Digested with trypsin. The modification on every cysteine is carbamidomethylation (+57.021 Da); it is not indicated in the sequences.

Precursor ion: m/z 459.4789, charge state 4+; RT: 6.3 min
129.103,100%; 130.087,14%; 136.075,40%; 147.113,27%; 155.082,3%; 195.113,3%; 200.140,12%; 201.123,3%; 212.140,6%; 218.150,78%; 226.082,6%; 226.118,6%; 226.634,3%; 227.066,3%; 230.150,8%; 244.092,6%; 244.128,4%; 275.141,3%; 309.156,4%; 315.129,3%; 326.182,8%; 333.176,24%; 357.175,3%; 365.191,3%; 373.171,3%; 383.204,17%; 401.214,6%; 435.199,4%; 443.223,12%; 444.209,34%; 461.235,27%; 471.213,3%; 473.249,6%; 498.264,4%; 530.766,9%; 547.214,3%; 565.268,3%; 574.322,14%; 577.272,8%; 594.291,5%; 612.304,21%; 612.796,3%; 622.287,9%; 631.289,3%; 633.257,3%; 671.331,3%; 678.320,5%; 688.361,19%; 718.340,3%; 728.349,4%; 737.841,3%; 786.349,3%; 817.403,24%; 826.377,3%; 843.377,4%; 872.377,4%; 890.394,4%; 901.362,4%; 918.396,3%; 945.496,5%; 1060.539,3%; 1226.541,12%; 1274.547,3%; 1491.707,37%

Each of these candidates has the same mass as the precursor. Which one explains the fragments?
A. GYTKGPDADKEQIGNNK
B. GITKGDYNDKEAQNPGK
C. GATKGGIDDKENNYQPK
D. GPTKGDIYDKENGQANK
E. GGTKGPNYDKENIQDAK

E

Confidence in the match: 0.99
What each peak is:
129.103,y1-H2O
218.150,y2
136.075,Y immonium
1491.707,y13
444.209,y4-NH3
461.235,y4
147.113,y1
817.403,y7
333.176,y3
612.304,b7
688.361,y6
383.204,b5-H2O
574.322,y5
130.087,y1-NH3
200.140,y2-H2O
443.223,y4-H2O
622.287,b12-H2O^2
530.766,y9^2
230.150,int. TK
326.182,b4-H2O
212.140,int. TK-H2O
401.214,b5
473.249,y8^2
226.082,int. EN-H2O
244.092,int. EN
945.496,y8
594.291,b7-H2O
890.394,b9
244.128,int. DK
498.264,b6
872.377,b9-H2O
357.175,int. ENI
315.129,int. QDA
1060.539,y9
373.171,int. DKE
155.082,int. GP
631.289,b12^2
671.331,y6-NH3
201.123,y2-NH3
737.841,y13-NH3^2
565.268,b11-H2O^2